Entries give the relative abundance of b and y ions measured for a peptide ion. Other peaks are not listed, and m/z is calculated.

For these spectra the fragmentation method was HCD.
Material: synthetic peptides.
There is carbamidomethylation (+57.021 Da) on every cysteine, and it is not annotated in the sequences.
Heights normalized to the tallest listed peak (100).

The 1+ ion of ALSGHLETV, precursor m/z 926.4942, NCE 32
185.128 (2.0) (b2)
219.134 (3.0) (y2)
466.241 (100.0) (b5)
579.325 (73.0) (b6)
598.320 (14.0) (y5)
655.341 (8.0) (y6)
708.367 (56.0) (b7)
742.373 (10.0) (y7)
809.415 (19.0) (b8)
855.457 (2.0) (y8)

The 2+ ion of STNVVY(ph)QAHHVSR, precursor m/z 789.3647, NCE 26
175.119 (15.0) (y1)
189.087 (3.0) (b2)
262.151 (36.0) (y2)
303.130 (36.0) (b3)
361.219 (29.0) (y3)
402.198 (64.0) (b4)
498.278 (64.0) (y4)
501.267 (23.0) (b5)
539.235 (14.0) (y8 2+)
588.769 (43.0) (y9 2+)
635.337 (51.0) (y5)
638.303 (44.0) (y10 2+)
695.325 (84.0) (y11 2+)
706.374 (31.0) (y6)
744.296 (15.0) (b6)
745.849 (11.0) (y12 2+)
834.433 (41.0) (y7)
872.355 (6.0) (b7)
943.392 (19.0) (b8)
1077.463 (100.0) (y8)
1080.451 (34.0) (b9)
1176.531 (85.0) (y9)
1217.510 (21.0) (b10)
1275.599 (10.0) (y10)
1316.578 (21.0) (b11)
1403.610 (3.0) (b12)

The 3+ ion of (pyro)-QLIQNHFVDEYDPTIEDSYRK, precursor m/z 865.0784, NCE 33
147.113 (6.0) (y1)
225.123 (4.0) (b2)
277.158 (6.0) (y4 2+)
303.214 (7.0) (y2)
338.207 (13.0) (b3)
455.735 (8.0) (y7 2+)
466.277 (14.0) (y3)
506.259 (8.0) (y8 2+)
539.769 (1.0) (b9 2+)
553.309 (69.0) (y4)
554.785 (71.0) (y9 2+)
580.309 (8.0) (b5)
612.299 (6.0) (y10 2+)
668.336 (57.0) (y5)
717.368 (54.0) (b6)
743.336 (4.0) (b12 2+)
797.379 (100.0) (y6)
864.436 (46.0) (b7)
910.463 (68.0) (y7)
963.505 (40.0) (b8)
1011.511 (49.0) (y8)
1078.532 (43.0) (b9)
1108.563 (91.0) (y9)
1207.574 (45.0) (b10)
1223.590 (11.0) (y10)
1370.638 (9.0) (b11)
1386.654 (3.0) (y11)
1485.664 (33.0) (b12)

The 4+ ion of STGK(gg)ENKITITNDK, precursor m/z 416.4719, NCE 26
147.113 (8.0) (y1)
189.087 (22.0) (b2)
239.119 (5.0) (y4 2+)
262.140 (14.0) (y2)
287.147 (1.0) (b7 3+)
295.661 (2.0) (y5 2+)
346.185 (2.0) (y6 2+)
358.524 (2.0) (b9 3+)
376.183 (25.0) (y3)
396.219 (1.0) (b10 3+)
402.727 (2.0) (y7 2+)
430.217 (7.0) (b7 2+)
467.916 (2.0) (b12 3+)
473.260 (7.0) (y11 3+)
477.230 (100.0) (y4)
486.759 (3.0) (b8 2+)
492.267 (1.0) (y12 3+)
523.796 (4.0) (y9 2+)
537.283 (4.0) (b9 2+)
590.314 (34.0) (y5)
617.289 (3.0) (b5)
691.362 (42.0) (y6)
804.446 (4.0) (y7)
859.427 (1.0) (b7)

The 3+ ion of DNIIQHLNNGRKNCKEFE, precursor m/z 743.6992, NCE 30
148.060 (21.0) (y1)
230.077 (100.0) (b2)
295.129 (18.0) (y2)
343.161 (52.0) (b3)
456.245 (9.0) (b4)
584.282 (10.0) (y9 2+)
641.304 (4.0) (y10 2+)
698.325 (6.0) (y11 2+)
721.363 (9.0) (b6)
754.867 (14.0) (y12 2+)
823.397 (41.0) (y13 2+)
887.426 (28.0) (y14 2+)
903.463 (6.0) (b15 2+)
943.968 (33.0) (y15 2+)
1000.510 (6.0) (y16 2+)